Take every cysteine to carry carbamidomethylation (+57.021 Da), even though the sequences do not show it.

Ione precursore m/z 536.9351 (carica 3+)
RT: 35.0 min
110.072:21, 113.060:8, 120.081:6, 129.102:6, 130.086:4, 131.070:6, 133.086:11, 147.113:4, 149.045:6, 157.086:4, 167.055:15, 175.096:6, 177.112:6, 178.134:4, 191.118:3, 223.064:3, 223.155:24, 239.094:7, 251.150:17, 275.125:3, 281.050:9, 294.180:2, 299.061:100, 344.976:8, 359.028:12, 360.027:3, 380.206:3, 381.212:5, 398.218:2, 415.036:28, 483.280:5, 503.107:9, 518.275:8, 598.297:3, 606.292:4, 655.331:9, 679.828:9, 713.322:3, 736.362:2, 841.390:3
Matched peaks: y1 (147.113); y2 (294.180); y3 (381.212); y4 (518.275); y5 (655.331); y10(2+) (606.292); y11(2+) (679.828); y12(2+) (736.362); b2 (251.150); b3 (398.218); b5 (598.297); b6 (713.322); b7 (841.390); y1-H2O (129.102); y1-NH3 (130.086); b3-H2O (380.206); a2 (223.155); Imm-H (110.072); Imm-F (120.081)
Best candidate: HIFAEDQLHHSFK (confidence 99%)
PTMs: none | Chemical formula: C74H105N21O20 | Theoretical neutral mass: 1607.7845 Da | Share of listed intensity explained: 35% | Bonds covered: 11 of 12 | From protein: Glucoside xylosyltransferase 1 (GXYLT1, Q4G148) | Position in protein: 148-160 | Neutral mass: 1607.783 Da | Stretches of unproven order: A4-E5

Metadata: The sample is from Homo sapiens. The experiment used HCD for fragmentation.